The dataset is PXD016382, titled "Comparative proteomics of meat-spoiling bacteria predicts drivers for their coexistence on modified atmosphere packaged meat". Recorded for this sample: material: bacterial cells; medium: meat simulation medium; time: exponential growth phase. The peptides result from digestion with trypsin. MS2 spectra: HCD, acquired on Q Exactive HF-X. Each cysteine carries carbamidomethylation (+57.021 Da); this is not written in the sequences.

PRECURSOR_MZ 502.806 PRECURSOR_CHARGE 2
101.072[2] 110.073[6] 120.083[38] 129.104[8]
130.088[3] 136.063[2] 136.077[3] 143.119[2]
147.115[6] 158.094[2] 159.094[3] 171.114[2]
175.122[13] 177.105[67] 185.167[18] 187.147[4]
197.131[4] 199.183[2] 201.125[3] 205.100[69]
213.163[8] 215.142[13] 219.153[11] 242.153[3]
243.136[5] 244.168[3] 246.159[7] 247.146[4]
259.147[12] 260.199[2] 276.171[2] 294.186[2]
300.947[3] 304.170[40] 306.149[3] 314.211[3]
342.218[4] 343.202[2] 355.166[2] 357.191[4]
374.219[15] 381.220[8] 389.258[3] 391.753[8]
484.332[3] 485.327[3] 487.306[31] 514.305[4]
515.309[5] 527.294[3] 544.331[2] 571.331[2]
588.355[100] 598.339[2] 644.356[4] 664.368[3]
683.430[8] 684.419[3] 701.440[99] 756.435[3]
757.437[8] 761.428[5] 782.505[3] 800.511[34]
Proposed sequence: GFVLTLQAR (very high, 99%)
Chemical formula: C46H77N13O12 | Matched intensity: 83% | Backbone bonds with an ion: 7 of 8 | Taxon: Brochothrix thermosphacta | Observed mass: 1003.597 Da
Assignments: 101.072 Imm-Q; 120.083 Imm-F; 158.094 y1-NH3; 175.122 y1; 177.105 a2; 185.167 internal-VL-CO; 187.147 internal-LT-CO; 197.131 internal-LT-H2O; 205.100 b2; 213.163 internal-VL; 215.142 internal-LT; 219.153 internal-FV-CO; 242.153 internal-LQ; 246.159 y2; 247.146 internal-FV; 304.170 b3; 314.211 internal-VLT; 342.218 y6-H2O++; 343.202 internal-TLQ; 357.191 y3-NH3; 374.219 y3; 391.753 y7-H2O++; 487.306 y4; 571.331 y5-NH3; 588.355 y5; 683.430 y6-H2O; 684.419 y6-NH3; 701.440 y6; 782.505 y7-H2O; 800.511 y7